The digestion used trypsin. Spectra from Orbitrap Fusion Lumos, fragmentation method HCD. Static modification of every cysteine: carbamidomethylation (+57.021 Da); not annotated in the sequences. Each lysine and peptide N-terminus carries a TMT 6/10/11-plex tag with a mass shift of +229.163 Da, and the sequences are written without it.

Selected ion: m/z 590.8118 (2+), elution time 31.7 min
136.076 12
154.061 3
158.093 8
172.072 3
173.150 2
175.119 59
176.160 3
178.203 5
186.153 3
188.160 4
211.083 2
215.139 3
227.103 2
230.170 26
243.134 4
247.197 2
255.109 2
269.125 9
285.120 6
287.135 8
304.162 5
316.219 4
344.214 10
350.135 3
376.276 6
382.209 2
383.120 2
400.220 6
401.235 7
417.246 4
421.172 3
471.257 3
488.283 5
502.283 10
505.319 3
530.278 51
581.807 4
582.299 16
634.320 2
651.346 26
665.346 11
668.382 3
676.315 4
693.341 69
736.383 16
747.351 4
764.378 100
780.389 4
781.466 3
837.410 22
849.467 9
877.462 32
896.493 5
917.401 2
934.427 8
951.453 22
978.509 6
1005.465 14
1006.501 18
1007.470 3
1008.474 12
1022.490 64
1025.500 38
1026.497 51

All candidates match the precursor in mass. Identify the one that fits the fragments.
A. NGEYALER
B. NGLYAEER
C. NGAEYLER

A
Count the b and y ions that match: 14 for A, 8 for B and 10 for C.

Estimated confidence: 0.99
Peak annotations: 764.38 [b5]; 693.34 [b4]; 175.12 [y1]; 530.28 [b3]; 877.46 [b6]; 230.17 [tag ion]; 651.35 [y5]; 837.41 [y7]; 1006.50 [b7]; 582.30 [prec-NH3^2]; 736.38 [a5]; 136.08 [immonium Y]; 665.35 [a4]; 344.21 [b1]; 502.28 [a3]; 849.47 [a6]; 158.09 [y1-NH3]; 287.14 [y2-NH3]; 401.24 [b2]; 400.22 [y3-NH3]; 978.51 [a7]; 488.28 [y4]; 304.16 [y2]; 747.35 [b5-NH3]; 316.22 [a1]; 417.25 [y3]; 581.81 [prec-H2O^2]; 243.13 [internal-LE]; 676.32 [b4-NH3]; 780.39 [y6]; 215.14 [internal-LE-CO]; 421.17 [internal-GEYA]; 350.14 [internal-GEY]; 471.26 [y4-NH3]; 634.32 [y5-NH3]